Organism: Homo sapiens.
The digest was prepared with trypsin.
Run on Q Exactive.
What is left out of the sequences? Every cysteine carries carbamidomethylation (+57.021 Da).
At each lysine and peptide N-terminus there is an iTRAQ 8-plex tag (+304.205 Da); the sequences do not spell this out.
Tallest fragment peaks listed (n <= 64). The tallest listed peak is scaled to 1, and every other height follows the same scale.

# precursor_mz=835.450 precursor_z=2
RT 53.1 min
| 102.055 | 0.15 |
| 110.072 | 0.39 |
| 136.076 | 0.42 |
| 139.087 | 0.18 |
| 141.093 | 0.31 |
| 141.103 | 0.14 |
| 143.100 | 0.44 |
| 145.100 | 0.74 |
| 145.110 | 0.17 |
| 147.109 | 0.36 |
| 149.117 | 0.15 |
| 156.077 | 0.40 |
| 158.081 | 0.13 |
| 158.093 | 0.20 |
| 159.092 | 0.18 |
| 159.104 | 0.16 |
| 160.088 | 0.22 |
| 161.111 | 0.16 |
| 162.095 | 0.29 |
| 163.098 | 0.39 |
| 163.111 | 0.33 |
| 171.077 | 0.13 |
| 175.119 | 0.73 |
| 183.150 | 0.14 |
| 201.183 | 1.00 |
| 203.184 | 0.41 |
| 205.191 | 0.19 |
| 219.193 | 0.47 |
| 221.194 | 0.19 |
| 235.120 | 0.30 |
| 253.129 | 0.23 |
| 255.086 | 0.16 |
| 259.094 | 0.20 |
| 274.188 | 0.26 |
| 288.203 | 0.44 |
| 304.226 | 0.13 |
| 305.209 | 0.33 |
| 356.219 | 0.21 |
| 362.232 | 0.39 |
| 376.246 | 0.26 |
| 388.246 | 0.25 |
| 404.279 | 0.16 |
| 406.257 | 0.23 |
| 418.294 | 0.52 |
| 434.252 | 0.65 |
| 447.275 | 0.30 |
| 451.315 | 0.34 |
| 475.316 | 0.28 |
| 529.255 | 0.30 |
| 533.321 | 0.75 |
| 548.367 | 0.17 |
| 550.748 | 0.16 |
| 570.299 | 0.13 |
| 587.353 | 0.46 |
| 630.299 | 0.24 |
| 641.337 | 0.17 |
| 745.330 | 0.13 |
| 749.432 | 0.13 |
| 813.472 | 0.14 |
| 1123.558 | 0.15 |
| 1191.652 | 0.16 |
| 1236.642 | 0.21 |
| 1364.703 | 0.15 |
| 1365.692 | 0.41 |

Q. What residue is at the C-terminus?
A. Residue: arginine (R).

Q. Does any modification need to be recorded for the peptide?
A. No reportable modification.

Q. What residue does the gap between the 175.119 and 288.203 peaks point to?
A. The difference is 113.084, which corresponds to leucine or isoleucine (L/I), residue mass 113.084.

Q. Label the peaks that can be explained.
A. y1 at 175.119, y2 at 288.203, y6 at 749.432, y9 at 1123.558, y10 at 1236.642, b1 at 434.252, y1-NH3 at 158.093, a1 at 406.257, imm E at 102.055, imm Y at 136.076

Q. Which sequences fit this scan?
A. EIMENYNIALR - confident

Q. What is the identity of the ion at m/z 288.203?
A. At m/z 288.203: y2, corresponding to the last 2 residues (LR), charge 1+.

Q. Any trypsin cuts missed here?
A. Missed sites: 0.

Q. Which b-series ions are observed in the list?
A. b1.

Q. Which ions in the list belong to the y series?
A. y1, y2, y6, y9 and y10.